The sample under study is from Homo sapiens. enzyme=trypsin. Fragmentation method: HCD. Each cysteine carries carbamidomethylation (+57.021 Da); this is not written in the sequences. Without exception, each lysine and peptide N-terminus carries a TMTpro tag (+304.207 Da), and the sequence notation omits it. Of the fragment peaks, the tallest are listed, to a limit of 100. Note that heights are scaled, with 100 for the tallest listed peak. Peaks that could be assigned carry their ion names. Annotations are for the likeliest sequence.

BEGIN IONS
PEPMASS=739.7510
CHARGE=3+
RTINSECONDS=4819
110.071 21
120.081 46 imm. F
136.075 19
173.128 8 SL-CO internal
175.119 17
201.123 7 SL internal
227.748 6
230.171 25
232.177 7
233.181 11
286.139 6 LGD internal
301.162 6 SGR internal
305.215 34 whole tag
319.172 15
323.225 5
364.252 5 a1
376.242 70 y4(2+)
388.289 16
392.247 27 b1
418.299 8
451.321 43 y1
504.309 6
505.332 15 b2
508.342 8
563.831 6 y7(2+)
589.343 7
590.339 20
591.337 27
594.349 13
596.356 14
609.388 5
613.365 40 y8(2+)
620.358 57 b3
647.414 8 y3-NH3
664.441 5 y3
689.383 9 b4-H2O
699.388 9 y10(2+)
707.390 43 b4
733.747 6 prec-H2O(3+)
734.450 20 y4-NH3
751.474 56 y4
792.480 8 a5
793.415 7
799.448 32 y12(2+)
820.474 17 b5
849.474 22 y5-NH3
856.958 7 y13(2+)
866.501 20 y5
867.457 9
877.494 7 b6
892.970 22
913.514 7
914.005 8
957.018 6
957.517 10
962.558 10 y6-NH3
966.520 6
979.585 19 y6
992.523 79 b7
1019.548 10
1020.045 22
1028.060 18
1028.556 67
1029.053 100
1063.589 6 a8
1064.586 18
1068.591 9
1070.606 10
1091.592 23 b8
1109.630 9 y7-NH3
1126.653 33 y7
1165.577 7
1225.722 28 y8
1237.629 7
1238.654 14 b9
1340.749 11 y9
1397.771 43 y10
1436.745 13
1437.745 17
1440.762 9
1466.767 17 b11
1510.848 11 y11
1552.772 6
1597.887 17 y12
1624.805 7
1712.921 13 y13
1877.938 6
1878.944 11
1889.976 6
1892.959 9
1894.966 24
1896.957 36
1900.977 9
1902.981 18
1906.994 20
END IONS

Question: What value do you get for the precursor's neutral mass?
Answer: Neutral mass: 2216.231 Da; formula: (m/z − 1.00728) × 3.

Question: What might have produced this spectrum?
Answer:
1. SLDSLGDVFLDSGRK [99%]

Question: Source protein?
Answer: Nuclear mitotic apparatus protein 1 (NUMA1, Q14980), residues 1789 to 1803.

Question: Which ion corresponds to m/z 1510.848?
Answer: That peak, m/z 1510.848, is y11: the last 11 residues (LGDVFLDSGRK), charge 1+.

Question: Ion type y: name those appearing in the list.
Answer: y1, y3, y4, y5, y6, y7, y8, y9, y10, y11, y12 and y13.

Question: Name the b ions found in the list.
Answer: b1, b2, b3, b4, b5, b6, b7, b8, b9 and b11.